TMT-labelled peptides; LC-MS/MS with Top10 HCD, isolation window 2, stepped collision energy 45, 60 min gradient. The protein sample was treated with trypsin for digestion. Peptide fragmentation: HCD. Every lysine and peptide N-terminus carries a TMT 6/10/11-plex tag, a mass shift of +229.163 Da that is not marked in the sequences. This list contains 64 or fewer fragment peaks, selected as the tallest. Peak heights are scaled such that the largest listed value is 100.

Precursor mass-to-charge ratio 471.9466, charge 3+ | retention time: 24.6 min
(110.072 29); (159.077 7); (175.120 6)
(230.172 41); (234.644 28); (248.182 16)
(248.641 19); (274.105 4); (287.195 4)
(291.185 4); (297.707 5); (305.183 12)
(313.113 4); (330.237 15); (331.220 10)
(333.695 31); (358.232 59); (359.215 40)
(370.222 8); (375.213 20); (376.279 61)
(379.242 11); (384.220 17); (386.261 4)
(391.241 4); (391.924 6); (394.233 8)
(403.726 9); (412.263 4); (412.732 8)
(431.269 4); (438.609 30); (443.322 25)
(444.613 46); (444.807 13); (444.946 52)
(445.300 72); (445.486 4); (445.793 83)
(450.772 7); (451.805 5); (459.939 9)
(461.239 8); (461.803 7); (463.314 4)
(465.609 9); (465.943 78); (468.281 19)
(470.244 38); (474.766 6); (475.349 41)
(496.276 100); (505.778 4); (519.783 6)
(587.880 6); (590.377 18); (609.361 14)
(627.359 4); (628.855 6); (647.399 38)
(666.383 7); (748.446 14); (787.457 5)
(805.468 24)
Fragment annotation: 376.279 is y1; 475.349 is y2; 590.377 is y3; 647.399 is y4; 748.446 is y5; 805.468 is y6; 359.215 is b1; 496.276 is b2; 248.641 is b2 2+; 609.361 is b3; 305.183 is b3 2+; 666.383 is b4; 333.695 is b4 2+; 384.220 is b5 2+; 412.732 is b6 2+; 470.244 is b7 2+; 519.783 is b8 2+; 787.457 is y6-H2O; 394.233 is y6-H2O 2+; 450.772 is y7-H2O 2+; 375.213 is b5-H2O 2+; 403.726 is b6-H2O 2+; 461.239 is b7-H2O 2+; 331.220 is a1; 468.281 is a2; 465.943 is precursor-H2O 3+; 159.077 is int. GT; 274.105 is int. TGD; 110.072 is imm. H; 230.172 is intact tag
Best hit: EHLGTGDVK
Chance of being right: 0.99
Modifications: only the fixed ones; Chemical formula: C56[13C]8H106N14[15N]2O19; Theoretical neutral mass: 1412.8029 Da; Mass error: +10.6 ppm; Share of listed intensity explained: 56%; Bond coverage: 8 of 8; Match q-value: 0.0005; Precursor neutral mass: 1412.818 Da